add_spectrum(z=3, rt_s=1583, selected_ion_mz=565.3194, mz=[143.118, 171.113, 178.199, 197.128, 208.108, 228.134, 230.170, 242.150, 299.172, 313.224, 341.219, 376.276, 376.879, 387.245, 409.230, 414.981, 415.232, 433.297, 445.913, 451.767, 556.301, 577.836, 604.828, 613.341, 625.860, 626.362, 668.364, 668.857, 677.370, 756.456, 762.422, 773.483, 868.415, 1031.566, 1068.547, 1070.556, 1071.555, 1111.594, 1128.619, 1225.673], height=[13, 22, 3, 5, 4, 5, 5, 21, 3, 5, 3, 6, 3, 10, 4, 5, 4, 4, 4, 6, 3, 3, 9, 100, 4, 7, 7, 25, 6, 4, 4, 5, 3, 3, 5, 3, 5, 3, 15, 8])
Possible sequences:
1. VAAVQPPEEGPSRK[+229.1629]	confident
Modifications: a TMT 6/10/11-plex tag on K14
Calculated monoisotopic mass: 1692.9362 Da
Explained intensity: 81%
Cleavages seen: 9 of 13
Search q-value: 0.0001
Source protein: Eukaryotic translation initiation factor 4B (Eif4b, Q8BGD9)
Location: 512-525
Taxon: Mus musculus
Observed mass: 1692.936 Da
Marked peaks:
m/z 143.118: a2+
m/z 171.113: b2+
m/z 228.134: int. VQ
m/z 230.170: tag ion
m/z 242.150: b3+
m/z 299.172: int. AVQ
m/z 313.224: a4+
m/z 341.219: b4+
m/z 376.276: y1+
m/z 387.245: y5++
m/z 451.767: y6++
m/z 556.301: y8-NH3++
m/z 604.828: y9-NH3++
m/z 613.341: y9++
m/z 668.364: y10-H2O++
m/z 668.857: y10-NH3++
m/z 677.370: y10++
m/z 756.456: y5-NH3+
m/z 762.422: y12++
m/z 773.483: y5+
m/z 1031.566: y7+
m/z 1111.594: y8-NH3+
m/z 1128.619: y8+
m/z 1225.673: y9+

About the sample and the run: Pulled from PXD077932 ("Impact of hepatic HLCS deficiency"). The sample derives from Mus musculus. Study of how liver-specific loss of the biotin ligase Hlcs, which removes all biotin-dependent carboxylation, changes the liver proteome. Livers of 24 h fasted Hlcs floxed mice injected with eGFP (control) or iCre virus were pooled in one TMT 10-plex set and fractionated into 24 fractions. Protease for the digest: trypsin. Precursors were fragmented using HCD; instrument: Orbitrap Fusion Lumos.